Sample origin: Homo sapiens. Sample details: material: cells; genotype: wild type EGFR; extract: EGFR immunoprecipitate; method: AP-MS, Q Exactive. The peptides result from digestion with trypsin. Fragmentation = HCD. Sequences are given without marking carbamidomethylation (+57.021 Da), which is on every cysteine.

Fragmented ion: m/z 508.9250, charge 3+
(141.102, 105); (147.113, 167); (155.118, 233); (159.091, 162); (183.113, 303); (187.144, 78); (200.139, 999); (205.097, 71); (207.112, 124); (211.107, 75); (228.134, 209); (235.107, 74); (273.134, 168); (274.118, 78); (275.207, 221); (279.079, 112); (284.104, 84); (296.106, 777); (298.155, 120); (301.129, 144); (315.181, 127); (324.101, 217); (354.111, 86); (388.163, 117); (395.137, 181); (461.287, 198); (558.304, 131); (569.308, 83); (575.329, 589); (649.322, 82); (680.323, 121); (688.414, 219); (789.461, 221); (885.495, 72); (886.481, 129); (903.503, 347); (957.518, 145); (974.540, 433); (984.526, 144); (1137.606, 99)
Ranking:
  NLCYANTINWKK	99%
PTMs: only the fixed ones
Theoretical neutral mass: 1523.7555 Da
Intensity explained: 81%
Backbone bonds with an ion: 10 of 11
Protein's organism: Homo sapiens
Neutral mass: 1523.753 Da
Residues the ladder does not order: N1-L2
Marked peaks: 147.113 (y1) | 275.207 (y2) | 461.287 (y3) | 575.329 (y4) | 688.414 (y5) | 789.461 (y6) | 903.503 (y7) | 974.540 (y8) | 1137.606 (y9) | 569.308 (y9 2+) | 649.322 (y10 2+) | 228.134 (b2) | 388.163 (b3) | 558.304 (y4-NH3) | 885.495 (y7-H2O) | 886.481 (y7-NH3) | 957.518 (y8-NH3) | 211.107 (b2-NH3) | 200.139 (a2) | 207.112 (YA-CO internal) | 235.107 (YA internal) | 273.134 (NW-CO internal) | 296.106 (CY-CO internal) | 301.129 (NW internal) | 315.181 (WK internal) | 324.101 (CY internal) | 395.137 (CYA internal) | 159.091 (immonium W)